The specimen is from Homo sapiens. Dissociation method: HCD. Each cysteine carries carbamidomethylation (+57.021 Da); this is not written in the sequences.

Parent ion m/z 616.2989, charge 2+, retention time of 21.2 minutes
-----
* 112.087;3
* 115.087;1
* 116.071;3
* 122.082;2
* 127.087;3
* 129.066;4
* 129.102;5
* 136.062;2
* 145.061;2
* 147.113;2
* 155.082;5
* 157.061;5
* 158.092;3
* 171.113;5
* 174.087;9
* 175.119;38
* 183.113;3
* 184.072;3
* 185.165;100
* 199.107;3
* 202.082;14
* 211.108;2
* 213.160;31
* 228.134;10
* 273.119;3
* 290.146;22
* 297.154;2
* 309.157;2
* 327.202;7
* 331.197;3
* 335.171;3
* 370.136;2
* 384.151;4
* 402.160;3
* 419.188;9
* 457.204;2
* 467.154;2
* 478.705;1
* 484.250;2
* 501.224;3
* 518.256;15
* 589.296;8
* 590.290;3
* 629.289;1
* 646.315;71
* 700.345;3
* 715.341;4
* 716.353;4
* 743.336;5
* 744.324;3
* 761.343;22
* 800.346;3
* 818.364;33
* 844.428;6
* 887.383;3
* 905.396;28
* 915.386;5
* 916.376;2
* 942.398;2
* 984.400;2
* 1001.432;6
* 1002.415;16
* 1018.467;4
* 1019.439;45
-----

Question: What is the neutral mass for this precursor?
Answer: 1230.583 Da, calculated as (m/z − 1.00728) × 2.

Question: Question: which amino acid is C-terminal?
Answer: Arginine (R)

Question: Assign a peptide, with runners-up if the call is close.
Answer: VINSGN[Deamidated]GAVEDR, probability 99%

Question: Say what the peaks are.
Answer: immonium R-NH3 112.087, int. GA 129.066, int. SG 145.061, y(1)-NH3 158.092, int. AV 171.113, int. NS-CO 174.087, y(1) 175.119, int. NS-H2O 184.072, a(2) 185.165, int. NS 202.082, b(2) 213.160, int. IN 228.134, y(2)-NH3 273.119, y(2) 290.146, b(3) 327.202, y(3)-NH3 402.160, y(3) 419.188, y(4) 518.256, y(5) 589.296, y(6)-NH3 629.289, y(6) 646.315, y(7)-H2O 743.336, y(7) 761.343, y(8)-H2O 800.346, y(8) 818.364, y(9)-H2O 887.383, y(9) 905.396, y(10)-H2O 1001.432, y(10)-NH3 1002.415, y(10) 1019.439

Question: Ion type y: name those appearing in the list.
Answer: y1, y2, y3, y4, y5, y6, y7, y8, y9 and y10.

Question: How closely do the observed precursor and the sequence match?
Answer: We calculate m/z 616.2993, so the error is -0.6 ppm.

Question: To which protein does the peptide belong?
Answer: CD44 antigen (CD44, P16070), residues 683 to 694.

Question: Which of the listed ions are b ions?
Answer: b2 and b3.